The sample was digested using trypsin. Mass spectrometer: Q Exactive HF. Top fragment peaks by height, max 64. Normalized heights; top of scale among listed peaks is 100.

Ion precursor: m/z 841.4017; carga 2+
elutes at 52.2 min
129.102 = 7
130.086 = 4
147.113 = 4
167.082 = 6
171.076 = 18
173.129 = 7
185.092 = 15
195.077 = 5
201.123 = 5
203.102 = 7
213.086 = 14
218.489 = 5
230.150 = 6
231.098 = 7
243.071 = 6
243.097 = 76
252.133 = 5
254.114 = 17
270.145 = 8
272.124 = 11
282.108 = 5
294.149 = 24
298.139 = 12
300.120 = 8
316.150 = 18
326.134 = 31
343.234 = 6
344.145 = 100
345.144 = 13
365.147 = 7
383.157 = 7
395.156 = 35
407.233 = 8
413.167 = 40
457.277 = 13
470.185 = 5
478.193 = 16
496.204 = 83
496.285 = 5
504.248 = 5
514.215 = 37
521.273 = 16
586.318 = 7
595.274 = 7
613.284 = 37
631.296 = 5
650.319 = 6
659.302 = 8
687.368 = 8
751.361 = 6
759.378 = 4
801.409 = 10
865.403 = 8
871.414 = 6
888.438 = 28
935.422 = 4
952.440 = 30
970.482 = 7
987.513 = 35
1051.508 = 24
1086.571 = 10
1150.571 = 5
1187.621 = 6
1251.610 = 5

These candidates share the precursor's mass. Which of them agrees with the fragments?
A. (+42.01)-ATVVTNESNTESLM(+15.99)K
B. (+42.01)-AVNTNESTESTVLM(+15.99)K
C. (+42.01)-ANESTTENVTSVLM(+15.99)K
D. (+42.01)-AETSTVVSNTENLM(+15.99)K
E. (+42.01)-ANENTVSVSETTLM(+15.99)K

Answer: D ((+42.01)-AETSTVVSNTENLM(+15.99)K). Per candidate, the matched b and y ions number 3 for A, 3 for B, 3 for C, 14 for D and 3 for E.

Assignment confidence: almost certain, 99%
Annotated peaks: 344.145: b3 | 243.097: b2 | 413.167: b4-H2O | 514.215: b5-H2O | 613.284: b6-H2O | 987.513: y9-CH4SO | 326.134: b3-H2O | 952.440: y8 | 888.438: y8-CH4SO | 1051.508: y9 | 294.149: y2 | 316.150: a3 | 521.273: y4 | 213.086: internal-ET-H2O | 457.277: y4-CH4SO | 1086.571: y10-CH4SO | 801.409: y7-CH4SO | 407.233: y3 | 865.403: y7 | 687.368: y6-CH4SO | 129.102: y1-H2O | 231.098: internal-ET | 203.102: internal-ET-CO | 586.318: y5-CH4SO | 173.129: internal-TV-CO | 343.234: y3-CH4SO | 650.319: y5 | 751.361: y6 | 1187.621: y11-CH4SO | 230.150: y2-CH4SO | 1150.571: y10 | 504.248: y4-NH3 | 1251.610: y11 | 631.296: b6 | 201.123: internal-TV | 130.086: y1-NH3 | 147.113: y1 | 935.422: y8-NH3